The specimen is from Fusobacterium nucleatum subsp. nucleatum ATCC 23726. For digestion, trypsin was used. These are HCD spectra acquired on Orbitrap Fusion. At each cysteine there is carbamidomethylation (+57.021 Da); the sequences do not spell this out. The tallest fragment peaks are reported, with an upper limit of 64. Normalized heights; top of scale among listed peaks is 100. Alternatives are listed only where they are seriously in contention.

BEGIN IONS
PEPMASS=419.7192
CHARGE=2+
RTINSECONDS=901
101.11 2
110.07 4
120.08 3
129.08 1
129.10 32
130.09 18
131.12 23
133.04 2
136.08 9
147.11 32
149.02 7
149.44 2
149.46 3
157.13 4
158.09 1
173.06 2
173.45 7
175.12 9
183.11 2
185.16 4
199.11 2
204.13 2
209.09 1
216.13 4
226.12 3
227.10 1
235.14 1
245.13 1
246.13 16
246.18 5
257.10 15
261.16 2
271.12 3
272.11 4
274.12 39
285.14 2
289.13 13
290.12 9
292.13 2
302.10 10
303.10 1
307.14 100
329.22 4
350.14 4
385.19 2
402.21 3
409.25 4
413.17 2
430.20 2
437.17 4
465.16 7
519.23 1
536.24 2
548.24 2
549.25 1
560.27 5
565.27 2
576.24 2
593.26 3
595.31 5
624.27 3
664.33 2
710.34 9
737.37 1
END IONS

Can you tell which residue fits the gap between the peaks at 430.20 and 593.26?
The step is 163.06; tyrosine (Y) has residue mass 163.06 and matches it.

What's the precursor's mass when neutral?
In daltons, 837.424, from (m/z − 1.00728) × 2.

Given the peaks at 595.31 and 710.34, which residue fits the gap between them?
Gap: 115.03 | Match: asparagine (N) with deamidation | Residue mass: 115.03

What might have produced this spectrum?
KN(deam)GEYVK
Match confidence: secure, 99%

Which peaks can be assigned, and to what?
101.11: a1+ | 129.10: y1-H2O+ | 130.09: y1-NH3+ | 136.08: immonium Y | 147.11: y1+ | 216.13: a2+ | 226.12: b2-H2O+ | 227.10: b2-NH3+ | 246.18: y2+ | 302.10: int(N(deam)GE) | 350.14: int(GEY) | 409.25: y3+ | 413.17: b4-NH3+ | 430.20: b4+ | 465.16: int(N(deam)GEY) | 565.27: a5+ | 576.24: b5-NH3+ | 593.26: b5+ | 595.31: y5+ | 710.34: y6+

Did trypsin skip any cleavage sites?
1: after K1.

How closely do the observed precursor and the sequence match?
The m/z calculates to 419.7189, so the error is +0.7 ppm.